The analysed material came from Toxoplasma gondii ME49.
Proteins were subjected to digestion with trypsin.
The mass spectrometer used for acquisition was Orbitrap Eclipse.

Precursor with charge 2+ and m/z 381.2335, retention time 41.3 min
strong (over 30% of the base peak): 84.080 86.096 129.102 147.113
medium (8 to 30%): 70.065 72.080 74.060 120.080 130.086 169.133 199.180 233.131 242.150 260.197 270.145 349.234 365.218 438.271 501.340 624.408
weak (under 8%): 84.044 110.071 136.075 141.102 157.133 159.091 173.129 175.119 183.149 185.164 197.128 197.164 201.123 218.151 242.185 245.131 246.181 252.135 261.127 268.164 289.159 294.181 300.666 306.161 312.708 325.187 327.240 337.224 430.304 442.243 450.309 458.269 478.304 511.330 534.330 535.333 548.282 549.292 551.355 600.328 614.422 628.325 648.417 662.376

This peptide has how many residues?
Residue count: 7.

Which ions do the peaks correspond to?
147.113 y1 +K | 260.197 y2 +L | 430.304 y4 +GL | 501.340 y5 +A | 614.422 y6 +L | 261.127 b2 +M[+15.9949]L | 129.102 y1-H2O | 130.086 y1-NH3 | 242.185 y2-H2O | 197.128 b2-CH4SO | 268.164 b3-CH4SO | 325.187 b4-CH4SO | 438.271 b5-CH4SO | 551.355 b6-CH4SO | 233.131 a2 | 349.234 precursor-CH4SO(2+) | 242.150 int(LAG) | 84.080 imm K-NH3 | 86.096 imm L/I

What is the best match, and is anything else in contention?
M[+15.9949]LAGLLK
Confidence: very high
Lower-ranked matches: -

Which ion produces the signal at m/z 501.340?
m/z 501.340 = y5; the last 5 residues (AGLLK), charge 1+.